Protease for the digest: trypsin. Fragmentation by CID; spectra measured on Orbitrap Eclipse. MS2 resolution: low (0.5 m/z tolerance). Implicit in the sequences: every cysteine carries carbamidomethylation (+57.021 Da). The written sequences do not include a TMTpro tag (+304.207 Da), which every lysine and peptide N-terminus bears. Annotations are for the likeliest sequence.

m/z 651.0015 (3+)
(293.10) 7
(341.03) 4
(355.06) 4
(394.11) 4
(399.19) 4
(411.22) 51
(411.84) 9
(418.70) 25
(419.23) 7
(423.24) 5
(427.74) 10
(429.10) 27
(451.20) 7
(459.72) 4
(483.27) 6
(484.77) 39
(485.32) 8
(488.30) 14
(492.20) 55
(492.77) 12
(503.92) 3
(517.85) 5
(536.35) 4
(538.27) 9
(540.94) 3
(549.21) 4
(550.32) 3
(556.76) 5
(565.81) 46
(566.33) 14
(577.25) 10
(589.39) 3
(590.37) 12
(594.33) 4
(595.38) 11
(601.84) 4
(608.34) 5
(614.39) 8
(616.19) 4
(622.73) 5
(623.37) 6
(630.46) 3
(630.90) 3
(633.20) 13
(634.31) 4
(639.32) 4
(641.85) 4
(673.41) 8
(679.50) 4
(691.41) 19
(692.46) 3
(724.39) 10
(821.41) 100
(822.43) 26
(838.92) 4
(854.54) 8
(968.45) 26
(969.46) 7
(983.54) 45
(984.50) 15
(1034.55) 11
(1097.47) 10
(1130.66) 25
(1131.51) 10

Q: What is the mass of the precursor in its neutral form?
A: 1949.983 Da; that is (m/z − 1.00728) times 3.

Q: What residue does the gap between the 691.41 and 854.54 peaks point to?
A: For a gap of 163.13, the match is tyrosine (Y), with residue mass 163.06.

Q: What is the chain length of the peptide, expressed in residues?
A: The peptide is 13 residues long.

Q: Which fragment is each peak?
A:
mz,ion
423.24,y3 +FTR
538.27,y4 +D
724.39,y5 +W
821.41,y6 +P
411.22,y6++
968.45,y7 +F
484.77,y7++
1097.47,y8 +E
549.21,y8++
630.90,y9++ +Y
590.37,b3 +LTA
691.41,b4 +T
854.54,b5 +Y
427.74,b5++
983.54,b6 +E
492.20,b6++
1130.66,b7 +F
565.81,b7++
614.39,b8++ +P
673.41,b4-H2O
483.27,b6-H2O++
556.76,b7-H2O++
692.46,b4 13C
822.43,y6 13C
969.46,y7 13C
984.50,b6 13C
1131.51,b7 13C

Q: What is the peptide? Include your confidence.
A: LTATYEFPWDFTR
Confidence in the match: 99%

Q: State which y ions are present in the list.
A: y3, y4, y5, y6, y7, y8 and y9.